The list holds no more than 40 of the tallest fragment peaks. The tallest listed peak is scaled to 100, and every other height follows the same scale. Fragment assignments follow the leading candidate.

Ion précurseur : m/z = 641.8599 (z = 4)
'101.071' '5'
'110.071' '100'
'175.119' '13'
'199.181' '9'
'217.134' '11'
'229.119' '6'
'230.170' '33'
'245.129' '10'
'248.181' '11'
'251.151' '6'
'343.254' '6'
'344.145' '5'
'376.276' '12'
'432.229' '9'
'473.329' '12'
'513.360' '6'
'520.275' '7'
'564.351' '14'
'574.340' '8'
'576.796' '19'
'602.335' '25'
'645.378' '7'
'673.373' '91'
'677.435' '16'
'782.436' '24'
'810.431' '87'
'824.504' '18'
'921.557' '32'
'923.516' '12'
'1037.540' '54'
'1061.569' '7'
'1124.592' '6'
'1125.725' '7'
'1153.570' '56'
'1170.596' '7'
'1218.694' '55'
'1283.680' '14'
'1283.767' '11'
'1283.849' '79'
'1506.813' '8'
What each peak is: 101.071 Q immonium, 110.071 H immonium, 175.119 y1, 199.181 a2, 230.170 whole tag, 564.351 y4, 602.335 int K(+229.16)DE, 677.435 y5, 824.504 y6, 921.557 y7, 1506.813 b11
Sequences that fit:
1) ILQHK(+229.16)DELNADHPFIYIIR - 0.90
Molecular formula: C116[13C]4H187N30[15N]O31 | Mass error: -0.3 ppm | Intensity explained: 30% | Cleavages seen: 6 of 18 | Order not fixed by the main ion series: I1-D11, Y16-I18

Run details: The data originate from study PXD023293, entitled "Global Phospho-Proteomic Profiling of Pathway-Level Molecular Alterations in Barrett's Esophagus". Biological source: Homo sapiens. Recorded for this sample: material: esophageal biopsy; multiplexed: Barrett's esophagus, paired adjacent normal and non-Barrett's control biopsies. Protease: trypsin. Which instrument? Q Exactive HF-X. The peak lists were processed by MaxQuant, which moves fragments of known charge to their 1+ m/z.